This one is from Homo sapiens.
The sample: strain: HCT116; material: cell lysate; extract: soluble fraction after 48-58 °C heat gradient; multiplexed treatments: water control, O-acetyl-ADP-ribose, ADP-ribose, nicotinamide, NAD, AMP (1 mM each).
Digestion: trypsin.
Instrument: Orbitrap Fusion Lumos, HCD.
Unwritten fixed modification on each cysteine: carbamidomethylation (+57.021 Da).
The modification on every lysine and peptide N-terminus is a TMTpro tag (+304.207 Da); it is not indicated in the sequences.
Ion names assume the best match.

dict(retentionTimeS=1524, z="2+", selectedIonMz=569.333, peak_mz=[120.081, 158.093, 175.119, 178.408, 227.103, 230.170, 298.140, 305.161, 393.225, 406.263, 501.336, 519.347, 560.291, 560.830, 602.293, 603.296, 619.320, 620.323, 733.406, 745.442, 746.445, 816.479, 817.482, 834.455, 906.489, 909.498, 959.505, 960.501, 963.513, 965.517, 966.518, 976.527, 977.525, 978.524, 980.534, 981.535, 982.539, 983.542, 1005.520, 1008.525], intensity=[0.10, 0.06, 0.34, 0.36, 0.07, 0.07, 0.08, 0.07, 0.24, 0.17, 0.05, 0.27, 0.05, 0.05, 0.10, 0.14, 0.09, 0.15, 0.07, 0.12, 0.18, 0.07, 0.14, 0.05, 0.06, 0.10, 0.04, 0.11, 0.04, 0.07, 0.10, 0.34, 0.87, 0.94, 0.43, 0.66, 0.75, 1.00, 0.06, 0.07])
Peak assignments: y1 (175.119); y3 (393.225); y5 (619.320); b1 (406.263); b2 (519.347); b4 (745.442); b5 (816.479); y1-NH3 (158.093); y2-NH3 (305.161); y5-NH3 (602.293); b2-H2O (501.336); imm F (120.081)
Peptide candidates:
1. TIPEAFR, confident
Molecular formula: C46[13C]7H85N11[15N]2O14 | Backbone bonds with an ion: 5 of 6 | From protein: Chloride intracellular channel protein 1 (CLIC1, O00299) | Organism: Homo sapiens | Measured neutral mass: 1136.651 Da | Cleavage: one end was not made by the enzyme | Order not shown by the fragments: P3-E4